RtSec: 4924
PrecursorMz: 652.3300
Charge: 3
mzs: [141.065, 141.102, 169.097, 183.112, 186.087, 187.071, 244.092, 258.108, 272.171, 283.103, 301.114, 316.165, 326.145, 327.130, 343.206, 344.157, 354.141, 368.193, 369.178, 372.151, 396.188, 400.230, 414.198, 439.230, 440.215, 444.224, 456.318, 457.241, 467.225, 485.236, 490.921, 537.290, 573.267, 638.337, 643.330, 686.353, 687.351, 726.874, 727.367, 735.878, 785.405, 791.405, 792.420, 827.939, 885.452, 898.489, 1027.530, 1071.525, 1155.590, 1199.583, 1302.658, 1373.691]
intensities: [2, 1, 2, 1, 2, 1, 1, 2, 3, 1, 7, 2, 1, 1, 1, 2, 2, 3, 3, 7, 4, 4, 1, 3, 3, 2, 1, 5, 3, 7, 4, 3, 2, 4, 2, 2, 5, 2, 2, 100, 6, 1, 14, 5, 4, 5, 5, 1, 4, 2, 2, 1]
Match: GGADALPAFQELFTHGAPR
How sure: secure
Other possibilities: none in contention
PTMs: none; Elemental formula: C88H131N25O26; Calculated mass: 1953.9697 Da; Intensity explained: 86%; Backbone bonds with an ion: 15 of 18; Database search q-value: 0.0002; Observed mass: 1953.968 Da; Stretches of unproven order: G1-A3, P18-R19
Fragment ions: {"y2 +PR": 272.171, "y3 +A": 343.206, "y4 +G": 400.230, "y5 +H": 537.290, "y6 +T": 638.337, "y7 +F": 785.405, "y8 +L": 898.489, "y9 +E": 1027.530, "y10 +Q": 1155.590, "y11 +F": 1302.658, "y12 +A": 1373.691, "y12 2+": 687.351, "y13 2+ +P": 735.878, "y14 2+ +L": 792.420, "y15 2+ +A": 827.939, "y16 2+ +D": 885.452, "b3 +GGA": 186.087, "b4 +D": 301.114, "b5 +A": 372.151, "b6 +L": 485.236, "y13-H2O 2+": 726.874, "y13-NH3 2+": 727.367, "b4-H2O": 283.103, "b5-H2O": 354.141, "b6-H2O": 467.225, "a5": 344.157, "a6": 457.241, "int(PA-CO)": 141.102, "int(PA)": 169.097, "int(AD)": 187.071, "int(GAD)": 244.092, "int(QE)": 258.108, "int(PAF)": 316.165, "int(PAFQ)": 444.224, "int(PAFQE)": 573.267, "int(PAFQEL)": 686.353}

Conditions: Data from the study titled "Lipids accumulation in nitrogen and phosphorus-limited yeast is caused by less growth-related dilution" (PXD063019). Species in the dataset: Yarrowia lipolytica and Rhodotorula toruloides. Proteins were digested with trypsin. Fragmentation was done with HCD.